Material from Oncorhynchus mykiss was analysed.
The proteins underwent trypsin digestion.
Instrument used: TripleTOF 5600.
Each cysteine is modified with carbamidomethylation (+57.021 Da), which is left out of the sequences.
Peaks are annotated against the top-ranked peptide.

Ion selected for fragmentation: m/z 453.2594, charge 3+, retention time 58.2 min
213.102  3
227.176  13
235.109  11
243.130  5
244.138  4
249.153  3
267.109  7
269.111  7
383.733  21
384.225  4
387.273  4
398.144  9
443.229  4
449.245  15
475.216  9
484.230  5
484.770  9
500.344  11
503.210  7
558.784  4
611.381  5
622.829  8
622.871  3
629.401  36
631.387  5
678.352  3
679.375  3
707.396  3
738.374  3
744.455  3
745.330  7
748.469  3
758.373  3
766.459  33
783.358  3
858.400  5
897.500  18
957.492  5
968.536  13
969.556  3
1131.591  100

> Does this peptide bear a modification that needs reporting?
None.

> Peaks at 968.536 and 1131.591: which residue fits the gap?
For a gap of 163.055, the match is tyrosine (Y), with residue mass 163.063.

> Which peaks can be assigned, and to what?
387.273 -> y3 +IVR, 629.401 -> y5 +EL, 766.459 -> y6 +H, 383.733 -> y6(2+), 897.500 -> y7 +M, 968.536 -> y8 +A, 484.770 -> y8(2+), 1131.591 -> y9 +Y, 227.176 -> b2 +LI, 611.381 -> y5-H2O, 235.109 -> internal YA, 267.109 -> internal HE, 503.210 -> internal YAMH

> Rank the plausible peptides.
LIYAMHELIVR - 99%

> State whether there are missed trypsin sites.
Missed sites: 0.

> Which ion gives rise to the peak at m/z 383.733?
Peak at m/z 383.733, assigned y6(2+): the last 6 residues (HELIVR), charge 2+.

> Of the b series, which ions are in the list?
b2.